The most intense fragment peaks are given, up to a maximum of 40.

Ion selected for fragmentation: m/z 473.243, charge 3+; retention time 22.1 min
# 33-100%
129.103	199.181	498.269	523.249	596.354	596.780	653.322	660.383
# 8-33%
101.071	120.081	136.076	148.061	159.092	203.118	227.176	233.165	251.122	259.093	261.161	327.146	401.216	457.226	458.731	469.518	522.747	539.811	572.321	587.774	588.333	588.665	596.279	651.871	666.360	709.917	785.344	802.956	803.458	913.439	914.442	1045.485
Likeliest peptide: LLFMKKNHEEE
How sure: 99%
Mods: none
Elemental formula: C63H100N16O19S
Intensity explained: 19%
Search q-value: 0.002
Source protein: Keratin, type I cytoskeletal 18 (KRT18, P05783)
Species: Homo sapiens
Observed mass: 1416.707 Da
Marked peaks: immonium F 120.08, y1 148.06, a2 199.18, b2 227.18, y2-H2O 259.09, y7++ 457.23, y8++ 522.75, y9++ 596.28, y6 785.34, y7 913.44

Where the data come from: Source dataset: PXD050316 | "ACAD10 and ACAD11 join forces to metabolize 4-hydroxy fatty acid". The analysed material came from Homo sapiens. Experimental condition: material: cell lysate affinity pull-down; extract: anti-HA pull-down. Digestion of the proteins employed Glu-C. MS/MS on Orbitrap Fusion Lumos, fragmentation by HCD.